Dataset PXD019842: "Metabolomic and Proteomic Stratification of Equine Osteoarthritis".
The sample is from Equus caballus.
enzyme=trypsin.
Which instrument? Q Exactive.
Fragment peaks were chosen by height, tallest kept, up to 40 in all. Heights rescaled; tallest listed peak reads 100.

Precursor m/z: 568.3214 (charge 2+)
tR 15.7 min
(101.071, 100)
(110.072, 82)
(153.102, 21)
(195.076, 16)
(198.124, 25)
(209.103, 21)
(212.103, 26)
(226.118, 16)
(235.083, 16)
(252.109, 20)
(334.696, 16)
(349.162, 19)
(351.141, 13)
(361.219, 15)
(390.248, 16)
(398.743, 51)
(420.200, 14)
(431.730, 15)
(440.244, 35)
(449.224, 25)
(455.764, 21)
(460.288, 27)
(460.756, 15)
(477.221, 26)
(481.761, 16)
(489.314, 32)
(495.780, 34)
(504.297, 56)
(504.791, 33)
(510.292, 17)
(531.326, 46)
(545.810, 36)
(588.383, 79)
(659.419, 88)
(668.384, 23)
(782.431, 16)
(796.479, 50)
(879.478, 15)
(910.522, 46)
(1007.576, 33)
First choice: [+57.0215]-APNHAVVSRK (75%) or something unlisted (25%)
Measured neutral mass: 1134.628 Da
Peaks accounted for: 390.248 y(3), 489.314 y(4), 588.383 y(5), 659.419 y(6), 796.479 y(7), 398.743 y(7)(2+), 910.522 y(8), 455.764 y(8)(2+), 1007.576 y(9), 226.118 b(2), 477.221 b(4), 495.780 y(9)-NH3(2+), 101.071 a(1), 198.124 a(2), 449.224 a(4), 209.103 int. HA, 212.103 int. PN, 252.109 int. NH, 349.162 int. PNH, 420.200 int. PNHA, 110.072 imm. H